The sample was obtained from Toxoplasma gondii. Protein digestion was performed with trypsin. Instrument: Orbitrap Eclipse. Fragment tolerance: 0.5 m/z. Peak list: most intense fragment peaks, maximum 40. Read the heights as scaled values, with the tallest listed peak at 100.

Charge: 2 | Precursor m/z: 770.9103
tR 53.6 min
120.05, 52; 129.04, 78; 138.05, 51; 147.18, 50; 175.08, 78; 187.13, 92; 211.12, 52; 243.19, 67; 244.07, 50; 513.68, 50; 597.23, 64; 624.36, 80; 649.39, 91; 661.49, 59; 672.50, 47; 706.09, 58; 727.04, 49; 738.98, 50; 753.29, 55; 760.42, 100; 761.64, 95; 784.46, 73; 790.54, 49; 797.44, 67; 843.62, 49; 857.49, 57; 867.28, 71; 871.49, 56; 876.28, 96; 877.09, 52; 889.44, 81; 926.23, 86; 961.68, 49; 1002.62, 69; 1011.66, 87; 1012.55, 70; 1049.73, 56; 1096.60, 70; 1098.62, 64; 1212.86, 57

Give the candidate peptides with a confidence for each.
LEEASPAHLTAFVR - 99%

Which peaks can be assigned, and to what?
120.05: immonium F
175.08: y(1)
243.19: b(2)
843.62: y(7)
1011.66: y(9)
1012.55: y(9) isotope
1098.62: y(10)

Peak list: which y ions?
y1, y7, y9 and y10.

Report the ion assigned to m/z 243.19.
m/z 243.19: b(2), the first 2 residues (LE), charge 1+.

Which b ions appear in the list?
b2.